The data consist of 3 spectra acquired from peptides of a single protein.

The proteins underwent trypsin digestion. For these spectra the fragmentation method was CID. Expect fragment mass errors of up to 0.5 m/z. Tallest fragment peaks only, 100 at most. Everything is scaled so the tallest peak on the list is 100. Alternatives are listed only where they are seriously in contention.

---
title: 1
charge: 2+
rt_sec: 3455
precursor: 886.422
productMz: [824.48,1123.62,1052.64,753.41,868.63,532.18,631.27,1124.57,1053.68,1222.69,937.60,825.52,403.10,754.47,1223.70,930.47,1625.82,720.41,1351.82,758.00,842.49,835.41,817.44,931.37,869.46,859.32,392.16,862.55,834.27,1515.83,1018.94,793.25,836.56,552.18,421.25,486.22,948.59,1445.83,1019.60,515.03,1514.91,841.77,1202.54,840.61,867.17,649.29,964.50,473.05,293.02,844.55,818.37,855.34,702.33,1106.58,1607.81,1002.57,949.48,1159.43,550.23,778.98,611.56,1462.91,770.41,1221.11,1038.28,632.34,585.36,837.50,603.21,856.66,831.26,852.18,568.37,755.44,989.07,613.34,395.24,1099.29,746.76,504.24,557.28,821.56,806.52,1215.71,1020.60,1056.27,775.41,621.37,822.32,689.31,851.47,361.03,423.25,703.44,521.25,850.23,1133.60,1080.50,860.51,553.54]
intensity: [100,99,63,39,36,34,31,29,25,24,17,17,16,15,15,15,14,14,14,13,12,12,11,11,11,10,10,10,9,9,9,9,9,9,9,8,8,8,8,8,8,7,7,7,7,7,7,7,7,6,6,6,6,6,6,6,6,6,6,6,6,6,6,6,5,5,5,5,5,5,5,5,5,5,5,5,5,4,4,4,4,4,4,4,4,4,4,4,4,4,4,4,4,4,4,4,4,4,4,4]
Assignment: EQYEVADIANSEIYK
Certainty: 99%
Fragment ions: 403.10 = b3-18, 421.25 = b3, 423.25 = y3, 532.18 = b4-18, 550.23 = b4, 631.27 = b5-18, 649.29 = b5, 702.33 = b6-18, 720.41 = b6, 753.41 = y6, 754.47 = y6 13C, 758.00 = y13^2, 806.52 = y7-18, 817.44 = b7-18, 824.48 = y7, 825.52 = y7 13C, 835.41 = b7, 930.47 = b8-18, 937.60 = y8, 948.59 = b8, 949.48 = b8 13C, 1002.57 = b9-17, 1019.60 = b9, 1020.60 = b9 13C, 1052.64 = y9, 1053.68 = y9 13C, 1106.58 = y10-17, 1123.62 = y10, 1124.57 = y10 13C, 1133.60 = b10, 1202.54 = b11-18, 1222.69 = y11, 1223.70 = y11 13C, 1351.82 = y12, 1514.91 = y13, 1515.83 = y13 13C, 1607.81 = b14-18, 1625.82 = b14

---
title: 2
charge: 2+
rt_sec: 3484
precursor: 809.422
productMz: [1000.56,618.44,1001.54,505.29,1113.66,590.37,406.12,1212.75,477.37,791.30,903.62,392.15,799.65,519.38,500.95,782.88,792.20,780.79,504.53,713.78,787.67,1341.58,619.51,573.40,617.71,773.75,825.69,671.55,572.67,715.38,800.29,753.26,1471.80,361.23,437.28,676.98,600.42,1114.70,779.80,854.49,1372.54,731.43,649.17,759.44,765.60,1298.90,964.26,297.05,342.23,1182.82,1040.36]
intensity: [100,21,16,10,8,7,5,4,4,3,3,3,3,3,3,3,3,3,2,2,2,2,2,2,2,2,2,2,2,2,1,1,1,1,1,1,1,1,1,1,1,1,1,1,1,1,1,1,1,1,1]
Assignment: IYEVIPGDDQIEVK
Certainty: 99%
Fragment ions: 406.12 = b3, 477.37 = a4, 500.95 = y9^2, 505.29 = b4, 590.37 = a5, 618.44 = b5, 619.51 = b5 13C, 731.43 = y6, 903.62 = y8, 1000.56 = y9, 1001.54 = y9 13C, 1113.66 = y10, 1114.70 = y10 13C, 1212.75 = y11, 1471.80 = b13

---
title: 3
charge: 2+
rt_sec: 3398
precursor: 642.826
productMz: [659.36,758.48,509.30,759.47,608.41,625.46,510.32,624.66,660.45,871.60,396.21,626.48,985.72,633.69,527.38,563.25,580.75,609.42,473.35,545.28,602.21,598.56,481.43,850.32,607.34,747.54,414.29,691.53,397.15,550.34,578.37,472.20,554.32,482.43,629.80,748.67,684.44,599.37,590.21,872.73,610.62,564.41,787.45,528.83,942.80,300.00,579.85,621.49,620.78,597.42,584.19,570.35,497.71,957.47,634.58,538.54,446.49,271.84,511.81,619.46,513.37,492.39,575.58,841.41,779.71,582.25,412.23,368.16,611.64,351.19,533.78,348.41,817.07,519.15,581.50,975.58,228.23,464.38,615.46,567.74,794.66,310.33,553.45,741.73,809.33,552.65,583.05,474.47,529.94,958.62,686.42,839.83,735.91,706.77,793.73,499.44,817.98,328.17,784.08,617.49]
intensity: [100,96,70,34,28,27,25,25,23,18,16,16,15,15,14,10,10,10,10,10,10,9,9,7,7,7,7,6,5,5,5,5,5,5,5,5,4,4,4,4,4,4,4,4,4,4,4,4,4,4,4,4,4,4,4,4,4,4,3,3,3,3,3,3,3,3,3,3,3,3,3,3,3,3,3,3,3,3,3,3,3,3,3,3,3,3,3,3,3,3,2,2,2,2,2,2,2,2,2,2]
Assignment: EGLNIVGEYYK
Certainty: 99%
Fragment ions: 310.33 = y2, 396.21 = b4-18, 397.15 = b4-18 13C, 414.29 = b4, 473.35 = y3, 474.47 = y3 13C, 509.30 = b5-18, 527.38 = b5, 608.41 = b6-18, 626.48 = b6, 659.36 = y5, 660.45 = y5 13C, 758.48 = y6, 759.47 = y6 13C, 871.60 = y7, 872.73 = y7 13C, 975.58 = b9, 985.72 = y8

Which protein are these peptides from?
Uncharacterized protein (SAMN02745229_03863, A0A1M6F7G9, Butyrivibrio fibrisolvens).

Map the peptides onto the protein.
IYEVIPGDDQIEVK (144-157), EGLNIVGEYYK (188-198), EQYEVADIANSEIYK (418-432).

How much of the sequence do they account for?
covered=40; length=864 residues; coverage=5%